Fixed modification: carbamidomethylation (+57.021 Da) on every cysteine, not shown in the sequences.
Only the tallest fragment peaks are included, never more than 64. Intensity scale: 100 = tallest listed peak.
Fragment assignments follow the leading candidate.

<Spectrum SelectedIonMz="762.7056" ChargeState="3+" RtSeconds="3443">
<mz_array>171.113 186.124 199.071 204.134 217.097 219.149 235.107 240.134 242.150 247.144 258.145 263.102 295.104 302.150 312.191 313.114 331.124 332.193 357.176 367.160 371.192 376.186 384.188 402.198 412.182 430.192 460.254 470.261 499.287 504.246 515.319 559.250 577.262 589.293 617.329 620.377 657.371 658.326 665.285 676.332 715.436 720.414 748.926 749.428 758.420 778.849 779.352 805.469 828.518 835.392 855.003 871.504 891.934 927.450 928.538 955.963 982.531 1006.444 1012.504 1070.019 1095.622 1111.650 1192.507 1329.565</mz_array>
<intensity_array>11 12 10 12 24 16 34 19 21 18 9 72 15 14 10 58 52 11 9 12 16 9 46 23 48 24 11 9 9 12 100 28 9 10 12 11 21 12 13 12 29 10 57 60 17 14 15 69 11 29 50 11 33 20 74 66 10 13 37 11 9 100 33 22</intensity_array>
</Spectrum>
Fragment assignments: y3 332.19 | y4 460.25 | y5 589.29 | y9 1006.44 | y11 1192.51 | y12 1329.57 | y12++ 665.29 | y14++ 778.85 | y15++ 835.39 | y16++ 891.93 | y17++ 927.45 | y18++ 955.96 | y19++ 1012.50 | y20++ 1070.02 | b2 263.10 | b3 376.19 | b5 504.25 | b6 617.33 | y2-NH3 258.15 | a2 235.11 | internal LGA 242.15 | internal ESN-H2O 313.11 | internal ESN 331.12 | internal DLGA 357.18 | y14++ 13C 779.35
Best match: FDLGALLNLHGESNTDEQGQK 99%
Theoretical neutral mass: 2285.0924 Da | Mass error: +1.1 ppm | Matched intensity: 37% | Bonds covered: 13 of 20 | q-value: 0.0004 | Neutral mass: 2285.095 Da | Order taken from the database: N8-L9, G11-E12, S13-D16, G19-K21

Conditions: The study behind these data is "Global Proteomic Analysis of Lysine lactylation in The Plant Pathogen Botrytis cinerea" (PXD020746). The sample: organism: Botrytis cinerea; strain: B05.10; material: mycelium; genotype: wild type; medium: YEPD; extract: anti-lactyllysine enriched tryptic peptides. The enzyme used for digestion was trypsin. Acquisition details: instrument Q Exactive HF, fragmentation HCD.